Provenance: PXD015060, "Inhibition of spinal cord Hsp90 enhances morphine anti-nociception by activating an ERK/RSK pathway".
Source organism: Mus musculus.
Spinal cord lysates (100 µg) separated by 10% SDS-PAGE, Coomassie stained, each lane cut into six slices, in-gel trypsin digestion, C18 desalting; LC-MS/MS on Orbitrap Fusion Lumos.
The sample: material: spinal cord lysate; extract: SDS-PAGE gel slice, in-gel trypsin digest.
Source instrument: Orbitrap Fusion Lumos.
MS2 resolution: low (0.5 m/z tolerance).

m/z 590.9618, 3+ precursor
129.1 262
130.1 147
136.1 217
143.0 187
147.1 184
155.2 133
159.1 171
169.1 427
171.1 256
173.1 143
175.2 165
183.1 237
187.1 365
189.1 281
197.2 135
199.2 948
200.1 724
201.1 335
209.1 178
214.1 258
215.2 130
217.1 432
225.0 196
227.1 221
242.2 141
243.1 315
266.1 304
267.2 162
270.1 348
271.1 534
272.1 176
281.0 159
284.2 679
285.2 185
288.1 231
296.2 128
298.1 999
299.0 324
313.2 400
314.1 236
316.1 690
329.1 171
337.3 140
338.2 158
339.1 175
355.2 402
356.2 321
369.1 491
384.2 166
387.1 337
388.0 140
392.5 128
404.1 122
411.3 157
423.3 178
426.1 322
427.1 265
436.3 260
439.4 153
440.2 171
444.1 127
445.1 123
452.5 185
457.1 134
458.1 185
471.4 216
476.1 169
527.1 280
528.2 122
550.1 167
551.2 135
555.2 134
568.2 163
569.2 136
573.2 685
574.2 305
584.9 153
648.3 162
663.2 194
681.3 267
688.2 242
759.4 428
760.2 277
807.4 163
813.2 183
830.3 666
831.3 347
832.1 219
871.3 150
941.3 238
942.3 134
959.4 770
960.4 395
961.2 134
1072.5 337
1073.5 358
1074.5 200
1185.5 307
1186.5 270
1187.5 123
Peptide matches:
1. (ac)-GSEAAQLLEAADFAAHK | 99%
Chemical formula: C77H119N21O27 | Mass error: +2.9 ppm | Protein match: Guanosine-3',5'-bis(diphosphate) 3'-pyrophosphohydrolase MESH1 (Hddc3, Q9D114) | Species: Mus musculus | Measured neutral mass: 1769.864 Da | Order not fixed by the main ion series: G1-S2
What each peak is: 129.1 y1-H2O, 147.1 y1, 159.1 a2, 187.1 b2, 266.1 y2-H2O, 284.2 y2, 288.1 a3, 298.1 b3-H2O, 316.1 b3, 355.2 y3, 387.1 b4, 426.1 y4, 458.1 b5, 471.4 b9 2+ or y9-H2O 2+, 568.2 b6-H2O, 573.2 y5, 574.2 y5 13C, 681.3 b7-H2O, 688.2 y6, 759.4 y7, 830.3 y8, 831.3 y8 13C, 959.4 y9, 960.4 y9 13C, 1072.5 y10, 1185.5 y11, 1186.5 y11 13C